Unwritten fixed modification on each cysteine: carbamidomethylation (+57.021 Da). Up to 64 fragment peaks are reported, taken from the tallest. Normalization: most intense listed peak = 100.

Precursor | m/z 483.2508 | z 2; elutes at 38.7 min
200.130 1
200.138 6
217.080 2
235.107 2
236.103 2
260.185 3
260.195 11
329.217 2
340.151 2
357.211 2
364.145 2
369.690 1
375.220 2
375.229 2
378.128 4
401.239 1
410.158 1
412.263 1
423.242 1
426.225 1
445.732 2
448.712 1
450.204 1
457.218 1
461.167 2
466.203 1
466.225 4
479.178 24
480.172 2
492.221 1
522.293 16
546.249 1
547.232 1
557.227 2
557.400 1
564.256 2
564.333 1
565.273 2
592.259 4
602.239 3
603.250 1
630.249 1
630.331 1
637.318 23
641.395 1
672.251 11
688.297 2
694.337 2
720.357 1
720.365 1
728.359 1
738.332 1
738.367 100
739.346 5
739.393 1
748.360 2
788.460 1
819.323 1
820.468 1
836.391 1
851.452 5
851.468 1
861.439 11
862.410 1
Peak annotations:
  260.195 y2
  375.220 y3
  522.293 y4
  637.318 y5
  738.367 y6
  369.690 y6 2+
  851.452 y7
  426.225 y7 2+
  357.211 y3-H2O
  720.357 y6-H2O
  688.297 b6-H2O
  200.138 a2
  217.080 int TD
  378.128 int DFD
  479.178 int TDFD
Likeliest peptide: NITDFDIK
Certainty: near certain, 99%
Lower-ranked matches: none close
Explained intensity: 67%
Bond coverage: 6 of 7
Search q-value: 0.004
Source protein: Phosphoglycerate kinase (NEF87_004365, A0ABY6HXD5)
Position in protein: 8-15
Stretches of unproven order: I7-K8

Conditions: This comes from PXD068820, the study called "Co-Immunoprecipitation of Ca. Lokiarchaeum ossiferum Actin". The sample was taken from Candidatus Lokiarchaeum ossiferum. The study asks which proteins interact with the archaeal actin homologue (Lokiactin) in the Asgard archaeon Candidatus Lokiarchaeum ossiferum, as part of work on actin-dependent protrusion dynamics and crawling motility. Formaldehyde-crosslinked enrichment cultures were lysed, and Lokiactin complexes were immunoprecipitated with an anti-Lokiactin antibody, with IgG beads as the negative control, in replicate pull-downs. Mild formaldehyde crosslinking, detergent lysis, anti-Lokiactin or IgG magnetic-bead IP; on-bead LysC/trypsin digestion, C18 StageTips; nanoLC (Aurora C18, 60 min gradient) on timsTOF HT in DDA-PASEF mode; FragPipe label-free quantification. The digest was prepared with trypsin. MS instrument: timsTOF HT.